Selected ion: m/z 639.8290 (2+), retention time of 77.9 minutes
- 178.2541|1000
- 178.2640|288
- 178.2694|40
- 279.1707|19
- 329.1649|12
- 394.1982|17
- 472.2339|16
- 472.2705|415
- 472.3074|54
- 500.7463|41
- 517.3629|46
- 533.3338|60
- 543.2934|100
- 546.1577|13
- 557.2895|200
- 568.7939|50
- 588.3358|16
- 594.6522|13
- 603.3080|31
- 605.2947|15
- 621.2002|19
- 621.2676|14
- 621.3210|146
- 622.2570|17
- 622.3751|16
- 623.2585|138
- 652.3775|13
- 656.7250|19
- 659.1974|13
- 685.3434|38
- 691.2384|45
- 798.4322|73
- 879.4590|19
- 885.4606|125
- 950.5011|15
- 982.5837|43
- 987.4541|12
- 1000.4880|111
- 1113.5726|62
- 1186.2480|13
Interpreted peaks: y2 +LF (279.17); y3 +D (394.20); y7 (879.46); y8 +A (950.50); y9++ +W (568.79); b3 +AAW (329.16); b6 +AER (685.34); b7 +I (798.43); b8 +S (885.46); b9 +D (1000.49); b9++ (500.75); b10 +L (1113.57); b10++ (557.29)
Putative peptide: AAWAERISDLF, probability 99%
Modifications: none | Intensity explained: 23% | Cleavages seen: 8 of 10 | Protein match: Matrix metalloproteinase-28 (MMP28, Q9H239) | Residues: 100-110 | Precursor neutral mass: 1277.643 Da

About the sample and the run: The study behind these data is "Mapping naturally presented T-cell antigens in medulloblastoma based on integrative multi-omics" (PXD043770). The sample comes from Homo sapiens. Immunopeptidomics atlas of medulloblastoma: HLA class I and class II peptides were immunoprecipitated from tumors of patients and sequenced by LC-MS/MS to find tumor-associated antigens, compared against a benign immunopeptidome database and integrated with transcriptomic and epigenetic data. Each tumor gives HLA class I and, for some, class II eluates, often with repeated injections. Sample conditions: material: brain tumor tissue; clinical group: medulloblastoma; extract: HLA class I immunoprecipitation (W6/32). Undigested sample; no protease applied. The instrument in this experiment was Orbitrap Fusion Lumos; ions were fragmented by CID.